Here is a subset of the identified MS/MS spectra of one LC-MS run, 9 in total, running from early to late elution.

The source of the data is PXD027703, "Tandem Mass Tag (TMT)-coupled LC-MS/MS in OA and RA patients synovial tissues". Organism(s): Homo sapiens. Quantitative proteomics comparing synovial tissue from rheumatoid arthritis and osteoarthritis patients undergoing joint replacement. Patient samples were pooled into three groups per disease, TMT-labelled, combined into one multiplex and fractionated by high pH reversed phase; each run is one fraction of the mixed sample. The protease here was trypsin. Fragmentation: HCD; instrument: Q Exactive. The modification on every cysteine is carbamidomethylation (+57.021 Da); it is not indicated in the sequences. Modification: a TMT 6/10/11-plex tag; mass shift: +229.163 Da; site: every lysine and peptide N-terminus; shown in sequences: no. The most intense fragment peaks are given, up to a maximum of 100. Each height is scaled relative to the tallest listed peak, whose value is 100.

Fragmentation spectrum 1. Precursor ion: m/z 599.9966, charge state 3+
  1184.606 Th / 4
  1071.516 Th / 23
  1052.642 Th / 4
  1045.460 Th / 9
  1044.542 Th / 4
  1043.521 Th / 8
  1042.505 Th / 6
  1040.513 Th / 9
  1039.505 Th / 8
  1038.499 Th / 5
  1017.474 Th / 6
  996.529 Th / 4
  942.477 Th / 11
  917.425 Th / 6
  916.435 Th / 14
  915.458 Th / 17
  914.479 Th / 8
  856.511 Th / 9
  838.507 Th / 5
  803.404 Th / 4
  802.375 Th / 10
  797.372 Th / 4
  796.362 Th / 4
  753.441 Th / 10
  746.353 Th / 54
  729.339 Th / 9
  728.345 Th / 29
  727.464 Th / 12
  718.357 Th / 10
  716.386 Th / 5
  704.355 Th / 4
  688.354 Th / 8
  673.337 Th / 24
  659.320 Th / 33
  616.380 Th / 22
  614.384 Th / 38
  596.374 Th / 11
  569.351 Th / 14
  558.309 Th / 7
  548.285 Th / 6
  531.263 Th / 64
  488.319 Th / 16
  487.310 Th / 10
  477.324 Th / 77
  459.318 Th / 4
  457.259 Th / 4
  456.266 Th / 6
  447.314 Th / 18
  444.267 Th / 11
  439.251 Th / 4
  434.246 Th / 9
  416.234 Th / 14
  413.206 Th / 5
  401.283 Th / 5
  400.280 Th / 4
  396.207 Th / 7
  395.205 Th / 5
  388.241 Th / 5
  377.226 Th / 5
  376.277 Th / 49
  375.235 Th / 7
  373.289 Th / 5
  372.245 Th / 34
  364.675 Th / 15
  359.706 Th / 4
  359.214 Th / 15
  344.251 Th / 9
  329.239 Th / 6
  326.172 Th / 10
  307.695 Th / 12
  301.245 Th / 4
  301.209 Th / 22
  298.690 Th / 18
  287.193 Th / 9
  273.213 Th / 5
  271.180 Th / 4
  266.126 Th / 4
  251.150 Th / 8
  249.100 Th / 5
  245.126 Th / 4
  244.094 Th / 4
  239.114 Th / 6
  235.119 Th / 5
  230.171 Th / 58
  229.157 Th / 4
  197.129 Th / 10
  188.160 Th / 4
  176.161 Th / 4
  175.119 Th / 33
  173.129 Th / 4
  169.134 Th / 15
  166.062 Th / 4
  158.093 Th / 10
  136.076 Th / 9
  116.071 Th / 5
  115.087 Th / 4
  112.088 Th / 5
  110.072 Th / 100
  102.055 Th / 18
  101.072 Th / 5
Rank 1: GEN(+0.98)QSPVELHTK
P(correct): 99%
Modifications: deamidation on N3
Peaks accounted for:
101.072,immonium Q
102.055,immonium E
110.072,immonium H
169.134,internal PV-CO
197.129,internal PV
230.171,intact tag
239.114,internal HT
244.094,internal N(+0.98)Q
251.150,internal LH
287.193,b1
298.690,y3-H2O^2
307.695,y3^2
326.172,internal PVE
376.277,y1
388.241,a2
413.206,internal SPVE
416.234,b2
459.318,y2-H2O
477.324,y2
531.263,b3
596.374,y3-H2O
614.384,y3
659.320,b4
718.357,a5
727.464,y4
728.345,b5-H2O
746.353,b5
838.507,y5-H2O
856.511,y5
914.479,a7
942.477,b7
1043.521,a8
1052.642,y7
1071.516,b8
1184.606,b9

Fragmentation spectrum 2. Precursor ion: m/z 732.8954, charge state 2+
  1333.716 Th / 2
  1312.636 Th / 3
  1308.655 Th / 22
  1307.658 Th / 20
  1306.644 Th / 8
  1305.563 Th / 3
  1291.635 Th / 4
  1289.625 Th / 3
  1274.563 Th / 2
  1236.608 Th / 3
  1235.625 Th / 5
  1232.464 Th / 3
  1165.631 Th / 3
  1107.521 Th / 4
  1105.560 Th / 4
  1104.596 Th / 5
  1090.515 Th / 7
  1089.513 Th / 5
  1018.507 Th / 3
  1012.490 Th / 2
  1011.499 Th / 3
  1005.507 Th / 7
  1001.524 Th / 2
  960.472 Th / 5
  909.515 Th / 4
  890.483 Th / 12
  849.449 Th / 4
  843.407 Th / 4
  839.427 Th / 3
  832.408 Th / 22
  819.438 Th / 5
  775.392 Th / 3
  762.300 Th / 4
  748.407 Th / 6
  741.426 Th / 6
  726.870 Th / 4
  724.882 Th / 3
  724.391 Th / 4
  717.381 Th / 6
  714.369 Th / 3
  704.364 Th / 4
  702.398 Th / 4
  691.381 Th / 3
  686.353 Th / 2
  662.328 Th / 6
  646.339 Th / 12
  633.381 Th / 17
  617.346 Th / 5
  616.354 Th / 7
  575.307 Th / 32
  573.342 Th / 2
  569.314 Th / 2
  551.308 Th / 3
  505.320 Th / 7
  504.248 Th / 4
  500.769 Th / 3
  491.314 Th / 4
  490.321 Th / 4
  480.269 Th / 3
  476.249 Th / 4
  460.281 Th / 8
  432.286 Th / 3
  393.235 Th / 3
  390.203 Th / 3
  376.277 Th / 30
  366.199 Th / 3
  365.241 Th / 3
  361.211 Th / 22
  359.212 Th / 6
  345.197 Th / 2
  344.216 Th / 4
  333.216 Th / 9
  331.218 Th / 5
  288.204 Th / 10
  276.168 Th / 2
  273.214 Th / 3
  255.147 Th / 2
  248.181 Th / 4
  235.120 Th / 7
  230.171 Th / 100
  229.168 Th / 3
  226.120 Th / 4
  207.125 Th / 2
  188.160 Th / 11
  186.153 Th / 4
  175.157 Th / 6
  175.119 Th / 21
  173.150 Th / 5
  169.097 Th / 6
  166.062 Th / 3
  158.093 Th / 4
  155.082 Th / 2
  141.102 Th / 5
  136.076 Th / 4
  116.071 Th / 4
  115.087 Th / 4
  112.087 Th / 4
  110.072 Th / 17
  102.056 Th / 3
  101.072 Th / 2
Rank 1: MVDAADQEK
P(correct): 99%
Modifications: only the fixed ones | Cleavage: one end was not made by the enzyme
Peaks accounted for:
101.072,immonium Q
102.056,immonium E
230.171,intact tag
333.216,a1
361.211,b1
376.277,y1
432.286,a2
460.281,b2
505.320,y2
575.307,b3
616.354,y3-NH3
633.381,y3
646.339,b4
717.381,b5
748.407,y4
819.438,y5
832.408,b6
890.483,y6
960.472,b7
1005.507,y7
1089.513,b8
1090.515,b8 13C

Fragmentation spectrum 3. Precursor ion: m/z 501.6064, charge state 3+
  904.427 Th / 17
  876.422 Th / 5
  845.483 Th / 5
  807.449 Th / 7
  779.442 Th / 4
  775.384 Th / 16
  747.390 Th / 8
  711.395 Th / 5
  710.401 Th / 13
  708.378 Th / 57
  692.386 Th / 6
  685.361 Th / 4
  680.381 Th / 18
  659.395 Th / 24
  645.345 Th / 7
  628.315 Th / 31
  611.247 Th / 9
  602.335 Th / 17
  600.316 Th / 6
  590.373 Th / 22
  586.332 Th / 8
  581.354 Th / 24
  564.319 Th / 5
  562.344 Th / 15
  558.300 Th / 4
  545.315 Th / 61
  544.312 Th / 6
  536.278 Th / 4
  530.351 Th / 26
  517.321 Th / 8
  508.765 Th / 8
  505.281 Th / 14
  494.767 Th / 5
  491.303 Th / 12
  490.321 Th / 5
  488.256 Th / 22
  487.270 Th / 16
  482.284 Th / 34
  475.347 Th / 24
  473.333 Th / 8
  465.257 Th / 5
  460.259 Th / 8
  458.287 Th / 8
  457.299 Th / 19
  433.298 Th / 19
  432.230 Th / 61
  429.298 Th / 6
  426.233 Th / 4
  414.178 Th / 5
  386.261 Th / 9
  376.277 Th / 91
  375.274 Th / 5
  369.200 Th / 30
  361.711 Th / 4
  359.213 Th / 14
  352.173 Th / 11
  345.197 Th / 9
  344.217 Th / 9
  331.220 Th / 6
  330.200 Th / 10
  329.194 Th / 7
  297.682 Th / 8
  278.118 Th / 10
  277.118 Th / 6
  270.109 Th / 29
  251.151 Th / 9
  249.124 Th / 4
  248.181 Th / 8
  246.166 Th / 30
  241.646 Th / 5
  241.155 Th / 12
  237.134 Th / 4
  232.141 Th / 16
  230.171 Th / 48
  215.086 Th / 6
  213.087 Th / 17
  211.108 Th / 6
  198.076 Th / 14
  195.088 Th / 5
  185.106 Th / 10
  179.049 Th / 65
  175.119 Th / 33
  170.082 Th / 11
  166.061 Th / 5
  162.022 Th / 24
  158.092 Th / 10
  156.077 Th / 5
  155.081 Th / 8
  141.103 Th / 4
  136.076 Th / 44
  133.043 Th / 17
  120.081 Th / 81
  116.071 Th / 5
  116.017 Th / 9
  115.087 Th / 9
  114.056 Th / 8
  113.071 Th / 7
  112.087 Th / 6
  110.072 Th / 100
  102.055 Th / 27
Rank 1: EERFEVLHGR via the M+2 peak
P(correct): 90%
Modifications: only the fixed ones
Peaks accounted for:
102.055,immonium E
110.072,immonium H
112.087,immonium R-NH3
120.081,immonium F
158.092,y1-NH3
175.119,y1
185.106,y3^2
230.171,intact tag
232.141,y2
241.646,y4^2
331.220,a1
352.173,y3-NH3
359.213,b1
369.200,y3
460.259,a2
465.257,y4-NH3
482.284,y4
488.256,b2
558.300,b7-NH3^2
581.354,y5
692.386,y6-H2O
710.401,y6

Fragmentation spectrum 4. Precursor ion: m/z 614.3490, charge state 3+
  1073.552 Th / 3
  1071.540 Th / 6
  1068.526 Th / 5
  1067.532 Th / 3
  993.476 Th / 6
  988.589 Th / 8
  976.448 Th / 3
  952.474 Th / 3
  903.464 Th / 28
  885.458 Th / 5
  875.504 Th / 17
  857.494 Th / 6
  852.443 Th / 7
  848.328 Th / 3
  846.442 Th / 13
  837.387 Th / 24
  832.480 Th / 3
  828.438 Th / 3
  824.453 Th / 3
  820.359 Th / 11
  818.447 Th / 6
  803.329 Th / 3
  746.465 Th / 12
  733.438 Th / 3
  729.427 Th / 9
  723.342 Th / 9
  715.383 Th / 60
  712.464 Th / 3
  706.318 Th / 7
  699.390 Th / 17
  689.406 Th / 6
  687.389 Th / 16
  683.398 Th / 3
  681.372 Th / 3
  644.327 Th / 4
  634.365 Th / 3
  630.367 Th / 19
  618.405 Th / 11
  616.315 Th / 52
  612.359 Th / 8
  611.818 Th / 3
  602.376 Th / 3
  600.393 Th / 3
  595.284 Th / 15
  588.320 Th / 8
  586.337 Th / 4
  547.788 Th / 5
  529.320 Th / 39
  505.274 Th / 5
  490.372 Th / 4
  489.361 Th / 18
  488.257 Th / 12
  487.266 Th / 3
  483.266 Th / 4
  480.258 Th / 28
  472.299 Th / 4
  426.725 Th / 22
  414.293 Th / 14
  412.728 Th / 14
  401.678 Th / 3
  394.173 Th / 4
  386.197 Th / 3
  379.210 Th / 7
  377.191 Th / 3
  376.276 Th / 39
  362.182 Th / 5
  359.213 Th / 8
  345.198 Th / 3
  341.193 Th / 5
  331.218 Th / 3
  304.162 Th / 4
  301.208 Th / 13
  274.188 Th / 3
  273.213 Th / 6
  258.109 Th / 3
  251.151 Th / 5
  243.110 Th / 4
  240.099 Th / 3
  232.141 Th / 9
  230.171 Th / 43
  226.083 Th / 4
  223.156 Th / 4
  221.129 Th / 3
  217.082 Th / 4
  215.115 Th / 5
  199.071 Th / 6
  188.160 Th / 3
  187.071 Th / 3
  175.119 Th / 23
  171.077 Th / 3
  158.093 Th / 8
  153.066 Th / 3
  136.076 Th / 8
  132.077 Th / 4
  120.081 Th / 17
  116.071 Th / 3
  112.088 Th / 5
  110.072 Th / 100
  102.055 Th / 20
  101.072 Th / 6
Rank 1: EEQVHLEQEIK via the M+1 peak
P(correct): 99%
Modifications: only the fixed ones
Peaks accounted for:
101.072,immonium Q
102.055,immonium E
110.072,immonium H
230.171,intact tag
331.218,a1
359.213,b1
376.276,y1
426.725,b5^2
483.266,b6^2
488.257,b2
489.361,y2
547.788,b7^2
588.320,a3
600.393,y3-H2O
611.818,b8^2
616.315,b3
618.405,y3
687.389,a4
715.383,b4
746.465,y4
824.453,a5
852.443,b5
857.494,y5-H2O
875.504,y5
988.589,y6

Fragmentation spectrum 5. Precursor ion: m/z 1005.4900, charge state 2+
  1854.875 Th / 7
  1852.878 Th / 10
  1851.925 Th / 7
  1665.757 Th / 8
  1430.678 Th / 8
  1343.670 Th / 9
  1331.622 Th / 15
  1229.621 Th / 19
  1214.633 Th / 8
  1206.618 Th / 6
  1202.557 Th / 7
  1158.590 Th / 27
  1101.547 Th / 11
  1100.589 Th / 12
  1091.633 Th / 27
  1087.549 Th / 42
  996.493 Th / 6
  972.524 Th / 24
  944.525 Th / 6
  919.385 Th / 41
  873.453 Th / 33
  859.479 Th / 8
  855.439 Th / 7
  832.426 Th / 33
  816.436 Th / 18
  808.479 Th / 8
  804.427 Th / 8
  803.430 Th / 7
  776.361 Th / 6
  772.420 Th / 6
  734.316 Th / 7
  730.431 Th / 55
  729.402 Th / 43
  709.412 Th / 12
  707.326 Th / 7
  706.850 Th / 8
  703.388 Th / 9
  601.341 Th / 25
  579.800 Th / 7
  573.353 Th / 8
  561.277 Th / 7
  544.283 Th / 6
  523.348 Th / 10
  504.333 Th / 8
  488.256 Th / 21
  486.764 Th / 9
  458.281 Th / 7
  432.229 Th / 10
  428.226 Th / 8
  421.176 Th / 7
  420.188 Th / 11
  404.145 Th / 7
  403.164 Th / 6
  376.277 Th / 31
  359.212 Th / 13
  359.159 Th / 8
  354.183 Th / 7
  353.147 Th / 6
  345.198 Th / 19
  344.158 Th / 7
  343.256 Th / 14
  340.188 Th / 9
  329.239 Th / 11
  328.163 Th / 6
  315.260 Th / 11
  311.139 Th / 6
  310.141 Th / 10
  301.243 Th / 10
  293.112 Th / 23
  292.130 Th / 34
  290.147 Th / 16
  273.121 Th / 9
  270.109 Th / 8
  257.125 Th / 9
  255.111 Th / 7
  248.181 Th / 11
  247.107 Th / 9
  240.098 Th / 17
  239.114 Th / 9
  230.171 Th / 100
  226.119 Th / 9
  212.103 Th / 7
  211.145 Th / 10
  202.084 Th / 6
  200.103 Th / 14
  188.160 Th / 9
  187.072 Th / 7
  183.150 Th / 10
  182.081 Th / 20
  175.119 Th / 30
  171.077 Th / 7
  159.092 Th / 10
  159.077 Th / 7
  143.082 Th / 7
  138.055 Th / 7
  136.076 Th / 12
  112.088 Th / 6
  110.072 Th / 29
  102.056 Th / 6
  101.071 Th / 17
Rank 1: EELQSGVDAANSAAQQY
P(correct): 99%
Modifications: only the fixed ones | Cleavage: one end was not made by the enzyme
Peaks accounted for:
101.071,immonium Q
102.056,immonium E
136.076,immonium Y
182.081,y1
230.171,intact tag
255.111,internal QSG-H2O
257.125,internal AAN
273.121,internal QSG
292.130,y2-H2O
293.112,y2-NH3
310.141,y2
328.163,internal AQQ
344.158,internal AANS
359.159,internal SGVD
359.212,b1
420.188,y3-H2O
421.176,y3-NH3
488.256,b2
573.353,a3
601.341,b3
729.402,b4
816.436,b5
855.439,b6-H2O
873.453,b6
944.525,a7
972.524,b7
996.493,p-H2O^2
1087.549,b8
1158.590,b9
1229.621,b10
1343.670,b11

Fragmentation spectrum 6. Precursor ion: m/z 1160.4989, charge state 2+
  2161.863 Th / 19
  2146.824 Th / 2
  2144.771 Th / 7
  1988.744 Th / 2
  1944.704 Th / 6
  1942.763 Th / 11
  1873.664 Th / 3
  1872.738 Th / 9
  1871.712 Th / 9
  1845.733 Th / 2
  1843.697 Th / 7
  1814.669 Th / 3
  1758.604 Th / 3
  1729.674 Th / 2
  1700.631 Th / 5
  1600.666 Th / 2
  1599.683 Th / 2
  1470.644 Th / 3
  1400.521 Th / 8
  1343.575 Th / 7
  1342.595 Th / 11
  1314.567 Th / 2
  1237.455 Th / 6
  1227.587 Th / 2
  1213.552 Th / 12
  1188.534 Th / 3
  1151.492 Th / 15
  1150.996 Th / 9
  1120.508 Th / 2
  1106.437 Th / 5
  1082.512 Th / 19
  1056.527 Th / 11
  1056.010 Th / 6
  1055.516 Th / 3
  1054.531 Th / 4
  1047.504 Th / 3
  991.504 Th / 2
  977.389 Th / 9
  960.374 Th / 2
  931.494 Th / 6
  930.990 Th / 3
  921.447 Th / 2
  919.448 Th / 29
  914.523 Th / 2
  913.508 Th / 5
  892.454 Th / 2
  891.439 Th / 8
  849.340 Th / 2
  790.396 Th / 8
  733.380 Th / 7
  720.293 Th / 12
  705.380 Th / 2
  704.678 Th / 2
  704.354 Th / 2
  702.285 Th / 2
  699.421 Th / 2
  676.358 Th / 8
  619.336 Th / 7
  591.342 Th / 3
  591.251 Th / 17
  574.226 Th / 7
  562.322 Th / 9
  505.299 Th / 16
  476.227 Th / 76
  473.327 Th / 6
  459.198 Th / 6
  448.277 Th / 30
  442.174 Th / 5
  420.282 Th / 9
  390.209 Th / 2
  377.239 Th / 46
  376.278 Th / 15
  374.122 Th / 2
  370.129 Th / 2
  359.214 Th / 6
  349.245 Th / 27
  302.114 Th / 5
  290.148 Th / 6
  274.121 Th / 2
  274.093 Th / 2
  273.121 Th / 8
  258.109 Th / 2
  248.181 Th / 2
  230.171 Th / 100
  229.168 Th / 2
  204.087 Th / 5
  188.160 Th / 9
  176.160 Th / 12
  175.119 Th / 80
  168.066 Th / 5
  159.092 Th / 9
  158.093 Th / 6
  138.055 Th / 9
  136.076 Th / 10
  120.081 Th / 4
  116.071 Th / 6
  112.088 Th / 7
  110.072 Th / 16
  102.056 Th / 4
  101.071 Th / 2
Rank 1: FAGGGGGGEYMEQEEDWDR via the M+1 peak
P(correct): 99%
Modifications: only the fixed ones
Peaks accounted for:
101.071,immonium Q
102.056,immonium E
112.088,immonium R-NH3
120.081,immonium F
136.076,immonium Y
158.093,y1-NH3
159.092,immonium W
175.119,y1
230.171,intact tag
258.109,internal EQ
273.121,y2-NH3
274.121,internal DW-CO
290.148,y2
302.114,internal DW
349.245,a1
374.122,internal EED
377.239,b1
420.282,a2
448.277,b2
459.198,y3-NH3
476.227,y3
505.299,b3
562.322,b4
574.226,y4-NH3
591.251,y4
591.342,a5
619.336,b5
676.358,b6
702.285,y5-H2O
720.293,y5
733.380,b7
790.396,b8
849.340,y6
919.448,b9
960.374,y7-NH3
977.389,y7
1082.512,b10
1106.437,y8
1150.996,p-H2O^2
1151.492,p-NH3^2
1213.552,b11
1237.455,y9
1342.595,b12
1400.521,y10
1470.644,b13
1599.683,b14
1700.631,y14
1814.669,y16
1871.712,y17
1942.763,y18

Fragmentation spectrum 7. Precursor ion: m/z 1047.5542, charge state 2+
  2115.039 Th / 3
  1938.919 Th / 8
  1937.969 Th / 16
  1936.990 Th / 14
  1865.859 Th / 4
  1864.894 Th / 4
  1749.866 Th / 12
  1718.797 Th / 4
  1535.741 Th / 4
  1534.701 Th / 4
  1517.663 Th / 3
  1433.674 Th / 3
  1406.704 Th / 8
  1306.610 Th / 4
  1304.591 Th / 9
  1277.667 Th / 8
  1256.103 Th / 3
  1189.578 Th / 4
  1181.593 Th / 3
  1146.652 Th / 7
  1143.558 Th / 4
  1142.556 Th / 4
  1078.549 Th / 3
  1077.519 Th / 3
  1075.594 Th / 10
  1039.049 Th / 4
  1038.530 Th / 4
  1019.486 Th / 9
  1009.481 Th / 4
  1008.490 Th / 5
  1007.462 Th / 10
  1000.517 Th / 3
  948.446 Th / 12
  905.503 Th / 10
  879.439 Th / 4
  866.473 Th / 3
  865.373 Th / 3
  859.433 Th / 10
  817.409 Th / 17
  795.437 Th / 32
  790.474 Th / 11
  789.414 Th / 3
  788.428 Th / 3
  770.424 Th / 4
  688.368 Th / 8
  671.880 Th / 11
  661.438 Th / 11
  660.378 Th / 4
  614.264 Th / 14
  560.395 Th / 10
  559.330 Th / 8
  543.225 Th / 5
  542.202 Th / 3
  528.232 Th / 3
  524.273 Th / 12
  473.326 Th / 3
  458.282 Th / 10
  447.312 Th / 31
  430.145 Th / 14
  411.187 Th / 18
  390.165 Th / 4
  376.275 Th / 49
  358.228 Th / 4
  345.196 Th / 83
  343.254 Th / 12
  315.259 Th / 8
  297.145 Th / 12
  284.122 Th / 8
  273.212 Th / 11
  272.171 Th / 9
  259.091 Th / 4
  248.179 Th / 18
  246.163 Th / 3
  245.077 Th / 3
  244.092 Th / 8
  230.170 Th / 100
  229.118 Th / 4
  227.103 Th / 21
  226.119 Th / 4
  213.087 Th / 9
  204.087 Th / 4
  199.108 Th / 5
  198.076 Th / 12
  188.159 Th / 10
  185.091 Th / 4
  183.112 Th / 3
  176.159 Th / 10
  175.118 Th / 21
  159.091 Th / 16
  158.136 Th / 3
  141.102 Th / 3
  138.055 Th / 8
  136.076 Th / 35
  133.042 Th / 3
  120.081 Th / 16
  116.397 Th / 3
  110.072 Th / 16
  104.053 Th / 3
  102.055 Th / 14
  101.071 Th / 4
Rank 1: N(+0.98)LTEEMAGLDETIAK
P(correct): 99%
Modifications: deamidation on N1
Peaks accounted for:
102.055,immonium E
104.053,immonium M
230.170,intact tag
345.196,b1
376.275,y1
447.312,y2
458.282,b2
559.330,b3
560.395,y3
660.378,a4
661.438,y4
688.368,b4
789.414,a5
790.474,y5
817.409,b5
866.473,y14-H2O^2
905.503,y6
948.446,b6
1019.486,b7
1038.530,p-H2O^2
1039.049,p-NH3^2
1075.594,y8
1146.652,y9
1189.578,b9
1277.667,y10
1433.674,b11
1517.663,b12-NH3
1534.701,b12
1718.797,b14

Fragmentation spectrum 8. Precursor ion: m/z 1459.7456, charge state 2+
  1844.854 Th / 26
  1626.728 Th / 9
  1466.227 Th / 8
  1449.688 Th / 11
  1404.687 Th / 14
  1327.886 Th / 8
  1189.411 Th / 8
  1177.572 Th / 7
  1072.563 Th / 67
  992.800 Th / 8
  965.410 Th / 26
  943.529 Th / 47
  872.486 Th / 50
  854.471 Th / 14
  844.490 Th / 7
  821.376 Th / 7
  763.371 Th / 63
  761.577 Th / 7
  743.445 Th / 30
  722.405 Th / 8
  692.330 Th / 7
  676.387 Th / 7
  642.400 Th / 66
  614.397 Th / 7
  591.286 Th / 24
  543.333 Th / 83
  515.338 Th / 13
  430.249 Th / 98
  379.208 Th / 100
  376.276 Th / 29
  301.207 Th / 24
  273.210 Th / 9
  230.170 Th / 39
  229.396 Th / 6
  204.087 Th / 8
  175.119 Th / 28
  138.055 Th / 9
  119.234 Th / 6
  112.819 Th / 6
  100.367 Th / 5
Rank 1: AEIVTEAEPEVDNLLVSDATPDGFR via the M+2 peak
P(correct): 99%
Modifications: only the fixed ones
Peaks accounted for:
175.119,y1
230.170,intact tag
273.210,a1
301.207,b1
379.208,y3
430.249,b2
515.338,a3
543.333,b3
591.286,y5
642.400,b4
692.330,y6
743.445,b5
763.371,y7
844.490,a6
854.471,b6-H2O
872.486,b6
943.529,b7
1072.563,b8
1177.572,y11
1404.687,y13

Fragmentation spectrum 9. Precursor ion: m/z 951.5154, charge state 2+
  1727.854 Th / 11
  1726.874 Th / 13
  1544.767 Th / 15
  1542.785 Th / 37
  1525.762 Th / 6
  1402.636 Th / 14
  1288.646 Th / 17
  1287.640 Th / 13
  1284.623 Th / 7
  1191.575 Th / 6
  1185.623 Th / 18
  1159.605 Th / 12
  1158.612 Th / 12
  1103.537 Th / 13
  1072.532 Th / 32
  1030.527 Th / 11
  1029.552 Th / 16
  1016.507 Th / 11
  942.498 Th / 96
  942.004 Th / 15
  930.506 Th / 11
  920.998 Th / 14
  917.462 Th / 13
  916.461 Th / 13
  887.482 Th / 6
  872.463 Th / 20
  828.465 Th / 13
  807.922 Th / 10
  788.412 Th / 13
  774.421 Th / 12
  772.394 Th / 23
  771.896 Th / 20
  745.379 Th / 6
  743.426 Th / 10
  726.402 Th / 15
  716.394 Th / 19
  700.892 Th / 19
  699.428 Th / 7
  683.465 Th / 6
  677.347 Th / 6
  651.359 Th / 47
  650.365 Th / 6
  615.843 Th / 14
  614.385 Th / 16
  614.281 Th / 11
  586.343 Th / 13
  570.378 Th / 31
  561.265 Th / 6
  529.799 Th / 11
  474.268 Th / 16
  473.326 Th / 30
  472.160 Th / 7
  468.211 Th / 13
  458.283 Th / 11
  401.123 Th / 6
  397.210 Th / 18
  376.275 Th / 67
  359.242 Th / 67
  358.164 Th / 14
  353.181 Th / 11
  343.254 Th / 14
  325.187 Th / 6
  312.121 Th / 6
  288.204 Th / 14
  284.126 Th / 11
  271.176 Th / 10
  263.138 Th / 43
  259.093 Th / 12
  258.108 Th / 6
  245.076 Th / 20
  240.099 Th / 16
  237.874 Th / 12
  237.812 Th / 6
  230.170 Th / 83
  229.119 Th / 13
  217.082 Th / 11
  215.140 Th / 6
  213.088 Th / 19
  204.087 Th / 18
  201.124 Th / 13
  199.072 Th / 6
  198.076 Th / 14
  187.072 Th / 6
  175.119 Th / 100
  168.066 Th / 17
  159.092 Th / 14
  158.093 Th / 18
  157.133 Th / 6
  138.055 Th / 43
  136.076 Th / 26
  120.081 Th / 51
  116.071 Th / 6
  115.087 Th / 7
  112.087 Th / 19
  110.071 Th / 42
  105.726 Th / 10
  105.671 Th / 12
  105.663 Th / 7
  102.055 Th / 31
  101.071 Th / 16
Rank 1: LRDEELAELEDALR via the M+1 peak
P(correct): 98%
Modifications: only the fixed ones
Peaks accounted for:
102.055,immonium E
112.087,immonium R-NH3
158.093,y1-NH3
175.119,y1
230.170,intact tag
271.176,y2-NH3
288.204,y2
343.254,b1
358.164,internal LED
359.242,y3
474.268,y4
614.385,b3
716.394,y6
726.402,b4-NH3
743.426,b4
771.896,b11^2
772.394,b11^2 13C
872.463,b5
916.461,y8
917.462,y8 13C
942.004,p-H2O^2
942.498,p-NH3^2
1029.552,y9
1158.612,y10
1159.605,y10 13C
1185.623,b8
1287.640,y11
1288.646,y11 13C
1525.762,b11-NH3
1542.785,b11
1726.874,b13